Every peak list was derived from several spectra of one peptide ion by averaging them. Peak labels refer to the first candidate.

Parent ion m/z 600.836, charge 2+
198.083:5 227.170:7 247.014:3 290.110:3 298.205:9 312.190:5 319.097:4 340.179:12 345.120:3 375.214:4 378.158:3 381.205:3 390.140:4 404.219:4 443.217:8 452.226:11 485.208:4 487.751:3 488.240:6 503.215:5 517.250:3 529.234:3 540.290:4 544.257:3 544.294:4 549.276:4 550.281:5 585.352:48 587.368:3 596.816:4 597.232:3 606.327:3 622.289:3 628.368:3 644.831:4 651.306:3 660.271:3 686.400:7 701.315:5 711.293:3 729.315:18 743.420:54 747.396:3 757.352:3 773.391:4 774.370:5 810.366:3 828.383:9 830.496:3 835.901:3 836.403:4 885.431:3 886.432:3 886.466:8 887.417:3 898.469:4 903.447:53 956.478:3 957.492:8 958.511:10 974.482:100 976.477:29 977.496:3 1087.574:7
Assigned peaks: b2 (227.170) | b3 (298.205) | internal TPL (312.190) | internal C(cam)GT (319.097) | internal PLE (340.179) | y3 (375.214) | internal AC(cam)GT (390.140) | y8-H2O^2+ (443.217) | y8^2+ (452.226) | y9^2+ (487.751) | y10^2+ (544.294) | y5 (585.352) | y6 (686.400) | y7 (743.420) | y8-H2O (885.431) | y8-NH3 (886.432) | y8 (903.447) | y9-H2O (956.478) | y9 (974.482) | y10 (1087.574)
Peptide call: LIAC(cam)GTPLEVK (0.99)
PTMs: carbamidomethylation on C4 | Elemental formula: C53H93N13O16S | Calculated monoisotopic mass: 1199.6584 Da | Bond coverage: 7 of 10

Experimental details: Species sampled: Zea mays. Frag. method: CID.